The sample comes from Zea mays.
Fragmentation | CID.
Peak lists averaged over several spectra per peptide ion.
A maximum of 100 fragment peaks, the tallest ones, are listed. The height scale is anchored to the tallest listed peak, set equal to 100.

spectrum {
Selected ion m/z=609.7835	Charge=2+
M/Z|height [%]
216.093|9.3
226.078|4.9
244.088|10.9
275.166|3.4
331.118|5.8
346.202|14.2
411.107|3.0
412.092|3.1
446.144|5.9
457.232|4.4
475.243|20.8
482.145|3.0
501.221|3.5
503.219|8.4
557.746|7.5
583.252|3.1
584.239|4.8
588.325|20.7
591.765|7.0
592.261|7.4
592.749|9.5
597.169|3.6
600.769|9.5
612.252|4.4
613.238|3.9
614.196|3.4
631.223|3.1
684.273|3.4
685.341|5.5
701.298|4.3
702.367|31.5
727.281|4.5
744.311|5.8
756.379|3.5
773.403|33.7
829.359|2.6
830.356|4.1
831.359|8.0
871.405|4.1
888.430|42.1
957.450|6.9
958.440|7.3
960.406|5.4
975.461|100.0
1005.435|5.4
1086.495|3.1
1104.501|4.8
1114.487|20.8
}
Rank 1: NESDANLEAQK (very high, 99%)
PTMs: none
Elemental formula: C48H79N15O22
Calculated mass: 1217.5524 Da
Annotation:
  975.461 y9
  888.430 y8
  773.403 y7
  702.367 y6
  475.243 y4
  588.325 y5
  346.202 y3
  244.088 b2
  600.769 prec-18^2+
  216.093 a2
  958.440 y9-17
  957.450 y9-18
  446.144 b4
  331.118 b3
  744.311 b7
  685.341 y6-17
  226.078 b2-18
  1104.501 y10
  727.281 b7-17
  457.232 y4-18
  871.405 y8-17
  756.379 y7-17
  614.196 b6-17
  275.166 y2
  631.223 b6
  1086.495 y10-18